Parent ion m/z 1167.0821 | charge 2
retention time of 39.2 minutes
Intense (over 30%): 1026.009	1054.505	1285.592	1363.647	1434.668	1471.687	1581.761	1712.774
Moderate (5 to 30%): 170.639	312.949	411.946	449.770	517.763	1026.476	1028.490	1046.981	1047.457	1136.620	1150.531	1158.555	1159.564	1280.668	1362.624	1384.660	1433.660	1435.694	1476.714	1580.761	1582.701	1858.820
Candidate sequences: {"LLGPQLMFAGGGHPTTAWYGMK": "60%", "another sequence or form": "40%"}
Neutral mass: 2332.150 Da
Marked peaks:
1054.505: y9
1362.624: y13
1433.660: y14
1580.761: y15
1028.490: b20^2
1158.555: prec-NH3^2
1434.668: y14 isotope

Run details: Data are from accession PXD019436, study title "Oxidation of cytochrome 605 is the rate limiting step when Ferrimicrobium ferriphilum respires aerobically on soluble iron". Material from Ferrimicrobium acidiphilum DSM 19497 was analysed. Sample conditions: strain: DSM 19497; material: cells. Digestion of the proteins employed trypsin. Spectra were acquired by HCD fragmentation; the instrument was Orbitrap Fusion.